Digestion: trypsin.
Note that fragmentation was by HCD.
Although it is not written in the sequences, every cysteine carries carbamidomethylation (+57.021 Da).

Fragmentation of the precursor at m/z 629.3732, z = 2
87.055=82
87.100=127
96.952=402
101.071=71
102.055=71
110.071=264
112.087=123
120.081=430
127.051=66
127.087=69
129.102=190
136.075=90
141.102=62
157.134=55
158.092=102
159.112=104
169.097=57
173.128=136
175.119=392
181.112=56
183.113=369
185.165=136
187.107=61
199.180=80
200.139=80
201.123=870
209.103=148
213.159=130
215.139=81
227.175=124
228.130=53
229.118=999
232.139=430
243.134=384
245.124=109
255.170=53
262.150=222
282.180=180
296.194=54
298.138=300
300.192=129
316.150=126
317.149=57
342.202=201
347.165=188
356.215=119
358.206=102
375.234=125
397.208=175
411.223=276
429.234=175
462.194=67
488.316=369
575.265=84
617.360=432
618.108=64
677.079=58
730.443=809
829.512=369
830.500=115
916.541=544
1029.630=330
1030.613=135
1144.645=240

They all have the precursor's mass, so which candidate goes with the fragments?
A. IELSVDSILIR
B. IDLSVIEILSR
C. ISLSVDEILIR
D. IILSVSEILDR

Option B. The number of matched b and y ions is 4 for A, 13 for B, 3 for C and 3 for D.

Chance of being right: 90%
Competing matches: IDISVIEILSR, 10%
Peak assignments (best match): 102.055 Imm-E | 112.087 Imm-R-NH3 | 158.092 y1-NH3 | 159.112 internal-SV-CO | 169.097 internal-SV-H2O | 175.119 y1 | 185.165 internal-VI-CO | 187.107 internal-SV | 199.180 internal-IL-CO | 201.123 a2 | 213.159 internal-VI | 215.139 internal-IE-CO | 227.175 internal-IL | 229.118 b2 | 243.134 internal-IE | 245.124 y2-NH3 | 262.150 y2 | 282.180 internal-LSV-H2O | 298.138 internal-DLS-H2O | 300.192 internal-LSV | 316.150 internal-DLS | 342.202 b3 | 356.215 internal-IEI | 358.206 y3-NH3 | 375.234 y3 | 411.223 b4-H2O | 429.234 b4 | 488.316 y4 | 617.360 y5 | 730.443 y6 | 829.512 y7 | 916.541 y8 | 1029.630 y9 | 1144.645 y10